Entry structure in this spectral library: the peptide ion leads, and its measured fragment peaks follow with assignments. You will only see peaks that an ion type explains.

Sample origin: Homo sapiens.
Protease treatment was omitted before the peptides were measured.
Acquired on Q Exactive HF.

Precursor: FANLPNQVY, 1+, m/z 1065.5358
84.0446 / 5 imm Q-NH3
86.0967 / 6 imm L/I
87.0556 / 20 imm N
101.0711 / 10 imm Q
120.0808 / 17 imm F
182.0806 / 9 y1
191.1176 / 4 a2
219.1123 / 15 b2
333.1552 / 45 b3
340.1610 / 100 PNQ internal
342.1773 / 8 NQV internal
391.1971 / 5 y3-H2O
418.2435 / 9 a4
439.2297 / 39 NLPN internal
446.2393 / 7 b4
603.2782 / 6 y5-NH3
620.3022 / 10 y5
657.3326 / 5 b6
768.3618 / 4 b7-NH3
Probability correct: 0.99

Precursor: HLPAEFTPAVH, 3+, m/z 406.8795
86.0968 / 92 imm L/I
102.0552 / 16 imm E
110.0714 / 44 imm H
120.0808 / 100 imm F
141.1021 / 6 PA-CO internal
156.0766 / 53 y1
169.0970 / 18 PA internal
212.1203 / 7 y4++
223.1551 / 24 a2
251.1499 / 35 b2
255.1448 / 13 y2
298.1407 / 7 PAE internal
419.2388 / 9 b4
423.2338 / 14 y4
548.2803 / 11 b5
695.3460 / 5 b6
Probability correct: 0.99

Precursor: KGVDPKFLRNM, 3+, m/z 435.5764
104.0532 / 10 imm M
120.0808 / 47 imm F
169.0971 / 12 b2-NH3
268.1649 / 9 b3-NH3
285.1924 / 12 b3
373.2216 / 7 PKF internal
383.1912 / 18 b4-NH3
400.2184 / 57 b4
404.7292 / 8 y6++
453.2553 / 18 y7++
533.2846 / 23 y4
680.3543 / 100 y5
808.4494 / 35 y6
Probability correct: 0.99